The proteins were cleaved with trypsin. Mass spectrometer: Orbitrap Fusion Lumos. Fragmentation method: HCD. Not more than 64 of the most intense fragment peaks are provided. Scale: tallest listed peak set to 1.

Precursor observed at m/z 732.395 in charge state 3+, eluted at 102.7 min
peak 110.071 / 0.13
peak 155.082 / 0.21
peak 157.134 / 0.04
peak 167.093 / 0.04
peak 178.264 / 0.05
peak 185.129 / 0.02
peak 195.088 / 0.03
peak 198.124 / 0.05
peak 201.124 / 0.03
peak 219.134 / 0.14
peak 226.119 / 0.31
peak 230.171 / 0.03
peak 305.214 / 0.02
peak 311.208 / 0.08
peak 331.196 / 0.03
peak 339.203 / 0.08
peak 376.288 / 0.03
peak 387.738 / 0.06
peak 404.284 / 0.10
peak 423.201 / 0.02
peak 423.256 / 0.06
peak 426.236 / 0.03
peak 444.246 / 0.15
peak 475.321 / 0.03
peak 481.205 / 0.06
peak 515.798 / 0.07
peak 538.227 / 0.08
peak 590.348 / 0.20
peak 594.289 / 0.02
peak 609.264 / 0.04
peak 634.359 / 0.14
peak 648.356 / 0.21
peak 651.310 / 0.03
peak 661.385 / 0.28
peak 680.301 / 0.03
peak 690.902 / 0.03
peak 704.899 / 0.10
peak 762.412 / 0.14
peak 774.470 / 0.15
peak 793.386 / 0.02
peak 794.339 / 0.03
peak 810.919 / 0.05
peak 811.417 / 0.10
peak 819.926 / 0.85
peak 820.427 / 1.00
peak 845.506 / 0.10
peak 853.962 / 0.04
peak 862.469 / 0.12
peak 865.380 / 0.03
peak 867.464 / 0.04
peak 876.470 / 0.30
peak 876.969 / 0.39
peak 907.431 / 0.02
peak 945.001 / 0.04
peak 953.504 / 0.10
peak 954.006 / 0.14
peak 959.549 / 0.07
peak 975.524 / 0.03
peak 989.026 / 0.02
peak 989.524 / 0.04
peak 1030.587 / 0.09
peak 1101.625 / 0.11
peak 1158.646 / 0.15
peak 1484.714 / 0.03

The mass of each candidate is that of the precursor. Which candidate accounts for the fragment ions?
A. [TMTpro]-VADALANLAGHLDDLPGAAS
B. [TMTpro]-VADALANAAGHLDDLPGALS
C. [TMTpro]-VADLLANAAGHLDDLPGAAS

Select B ([TMTpro]-VADALANAAGHLDDLPGALS). Matched ions (b and y): 7 for A, 19 for B and 3 for C.

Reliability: 0.99
Ions assigned:
| m/z | ion |
|---|---|
| 110.071 | imm H |
| 155.082 | int. PG |
| 157.134 | int. AL-CO |
| 167.093 | int. GH-CO |
| 185.129 | int. AL |
| 195.088 | int. GH |
| 201.124 | y2-H2O |
| 219.134 | y2 |
| 226.119 | int. PGA |
| 305.214 | intact tag |
| 339.203 | int. LPGA |
| 376.288 | a1 |
| 404.284 | b1 |
| 423.201 | int. GHLD |
| 426.236 | y5-H2O |
| 444.246 | y5 |
| 475.321 | b2 |
| 481.205 | int. HLDD |
| 590.348 | b3 |
| 648.356 | b11²⁺ |
| 661.385 | b4 |
| 704.899 | b12²⁺ |
| 762.412 | b13²⁺ |
| 774.470 | b5 |
| 810.919 | b14-H2O²⁺ |
| 811.417 | b14-NH3²⁺ |
| 819.926 | b14²⁺ |
| 820.427 | b14²⁺ iso1 |
| 845.506 | b6 |
| 867.464 | b15-H2O²⁺ |
| 876.470 | b15²⁺ |
| 876.969 | b15²⁺ iso1 |
| 953.504 | b17²⁺ |
| 954.006 | b17²⁺ iso1 |
| 959.549 | b7 |
| 989.026 | b18²⁺ |
| 989.524 | b18²⁺ iso1 |
| 1030.587 | b8 |
| 1101.625 | b9 |
| 1158.646 | b10 |